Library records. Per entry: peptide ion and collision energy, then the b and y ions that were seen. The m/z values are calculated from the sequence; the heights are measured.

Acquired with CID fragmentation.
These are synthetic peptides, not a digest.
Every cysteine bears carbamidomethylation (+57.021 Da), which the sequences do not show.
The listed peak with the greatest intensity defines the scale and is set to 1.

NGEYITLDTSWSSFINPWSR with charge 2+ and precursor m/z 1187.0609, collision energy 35
464.1776	0.07 b4+
545.2831	0.73 y4+
577.2617	0.07 b5+
659.3260	1.00 y5+
678.3093	0.05 b6+
683.8306	0.02 y11++
772.4100	0.44 y6+
791.3934	0.07 b7+
906.4203	0.12 b8+
919.4785	0.39 y7+
955.4758	0.02 y16++
1006.5105	0.54 y8+
1007.4680	0.32 b9+
1093.5425	0.78 y9+
1094.5000	0.39 b10+
1101.5287	0.12 y18++
1130.0394	0.07 y19++
1279.6218	0.39 y10+
1280.5793	0.24 b11+
1366.6538	0.32 y11+
1367.6113	0.29 b12+
1454.6434	0.07 b13+
1467.7015	0.32 y12+
1582.7285	0.71 y13+
1601.7118	0.07 b14+
1695.8125	0.24 y14+
1714.7959	0.37 b15+
1796.8602	0.39 y15+
1828.8389	0.37 b16+
1909.9443	0.05 y16+

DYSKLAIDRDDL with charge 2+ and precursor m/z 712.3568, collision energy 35
279.0975	0.05 b2+
366.1296	0.06 b3+
396.2185	0.02 b7++
453.7320	0.02 b8++
494.2245	0.07 b4+
518.2569	0.26 y4+
529.7957	0.38 y9++
531.7825	0.07 b9++
573.3117	0.27 y10++
589.2960	0.48 b10++
607.3086	0.18 b5+
633.2839	0.36 y5+
646.8095	1.00 b11++
654.8433	0.54 y11++
678.3457	0.14 b6+
746.3679	0.28 y6+
791.4298	0.13 b7+
817.4050	0.76 y7+
906.4567	0.17 b8+
930.4891	0.58 y8+
1058.5841	0.06 y9+
1062.5579	0.01 b9+
1145.6161	0.05 y10+
1177.5848	0.03 b10+
1292.6117	0.06 b11+

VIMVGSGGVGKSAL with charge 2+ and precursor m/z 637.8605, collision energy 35
203.1390	0.05 y2+
213.1598	0.08 b2+
290.1711	0.05 y3+
344.2002	0.15 b3+
418.2660	0.08 y4+
443.2686	0.15 b4+
466.2640	0.05 y11++
475.2875	0.25 y5+
493.2786	0.10 b11++
500.2901	0.10 b5+
531.7842	0.20 y12++
536.7946	0.48 b12++
572.3132	1.00 b13++
574.3559	0.05 y6+
587.3221	0.12 b6+
588.3263	0.12 y13++
631.3774	0.05 y7+
688.3988	0.12 y8+
701.3651	0.10 b8+
775.4308	0.15 y9+
800.4335	0.25 b9+
832.4523	0.35 y10+
857.4550	0.08 b10+
931.5208	0.20 y11+
985.5499	0.25 b11+
1062.5612	0.20 y12+
1072.5819	0.25 b12+
1143.6190	0.18 b13+

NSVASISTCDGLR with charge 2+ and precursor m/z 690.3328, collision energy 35
202.0822	0.02 b2+
288.2030	0.01 y2+
301.1506	0.19 b3+
345.2245	0.06 y3+
372.1878	0.12 b4+
459.2198	0.05 b5+
460.2514	0.11 y4+
461.2266	0.02 y8++
504.7426	0.02 y9++
540.2611	0.02 y10++
572.3038	0.13 b6+
589.7953	0.12 y11++
620.2820	0.16 y5+
633.3113	0.03 y12++
659.3359	0.13 b7+
721.3298	0.26 y6+
760.3835	0.01 b8+
808.3618	1.00 y7+
920.4142	0.03 b9+
921.4459	0.22 y8+
1008.4778	0.38 y9+
1035.4412	0.05 b10+
1079.5150	0.49 y10+
1092.4626	0.01 b11+
1178.5834	0.05 y11+
1205.5466	0.05 b12+

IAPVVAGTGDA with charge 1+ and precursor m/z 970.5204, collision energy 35
381.2496	0.02 b4+
420.1725	0.02 y5+
480.3181	0.10 b5+
491.2096	0.14 y6+
551.3552	0.25 b6+
590.2780	0.18 y7+
608.3766	0.11 b7+
709.4243	0.19 b8+
766.4457	0.14 b9+
786.3992	1.00 y9+
857.4363	0.06 y10+
881.4727	0.43 b10+

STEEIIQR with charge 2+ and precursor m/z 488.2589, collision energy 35
175.1190	0.24 y1+
189.0870	0.24 b2+
265.1765	0.01 y4++
303.1775	0.64 y2+
318.1296	0.09 b3+
394.2191	0.24 y6++
416.2616	1.00 y3+
444.7429	0.13 y7++
447.1722	0.28 b4+
529.3456	0.47 y4+
560.2562	0.46 b5+
658.3882	0.57 y5+
673.3403	0.28 b6+
787.4308	0.82 y6+
801.3989	0.21 b7+

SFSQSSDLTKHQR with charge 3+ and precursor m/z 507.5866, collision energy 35
220.6219	0.01 y3++
235.1077	0.14 b2+
322.1397	0.02 b3+
391.7352	0.04 y6++
440.2365	0.03 y3+
450.1983	0.02 b4+
492.7647	0.06 y8++
536.2807	0.13 y9++
537.2303	0.06 b5+
600.3100	0.16 y10++
643.8260	1.00 y11++
717.3602	0.01 y12++

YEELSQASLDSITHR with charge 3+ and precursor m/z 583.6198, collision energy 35
293.1132	0.12 b2+
413.2256	0.01 y3+
422.1558	0.04 b3+
500.2645	0.02 y9++
535.2399	0.03 b4+
564.2938	0.03 y10++
607.8098	0.21 y11++
613.3416	0.01 y5+
664.3519	0.12 y12++
728.8732	1.00 y13++
793.3945	0.14 y14++

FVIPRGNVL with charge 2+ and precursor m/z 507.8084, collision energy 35
231.1703	0.02 y2+
247.1441	0.58 b2+
360.2282	0.25 b3+
384.7400	0.27 y7++
392.7269	0.05 b7++
434.2742	0.01 y8++
442.2610	0.36 b8++
613.3820	0.01 b5+
655.3886	1.00 y6+
768.4727	0.62 y7+
784.4464	0.03 b7+
867.5411	0.01 y8+
883.5148	0.09 b8+

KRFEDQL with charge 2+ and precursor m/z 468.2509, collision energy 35
260.1605	0.18 y2+
281.1608	0.03 b4++
285.2033	0.08 b2+
338.6743	0.38 b5++
375.1874	0.29 y3+
402.7036	0.46 b6++
404.2034	0.12 y6++
432.2718	0.10 b3+
561.3143	0.24 b4+
651.2985	0.06 y5+
676.3413	1.00 b5+
804.3999	0.07 b6+
807.3995	0.10 y6+

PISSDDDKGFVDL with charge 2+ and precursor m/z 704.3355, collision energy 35
211.1441	0.06 b2+
247.1288	0.08 y2+
298.1761	0.05 b3+
346.1973	0.03 y3+
385.2082	0.02 b4+
500.2351	0.09 b5+
531.7405	0.06 b10++
550.2871	0.01 y5+
581.2748	0.25 b11++
615.2620	0.13 b6+
638.7882	1.00 b12++
655.8091	0.03 y12++
678.3821	0.06 y6+
730.2890	0.08 b7+
793.4091	0.11 y7+
858.3840	0.08 b8+
908.4360	0.11 y8+
915.4054	0.04 b9+
1023.4630	0.07 y9+
1062.4739	0.20 b10+
1110.4950	0.13 y10+
1161.5422	0.25 b11+
1197.5270	0.83 y11+
1276.5692	0.02 b12+
1310.6111	0.03 y12+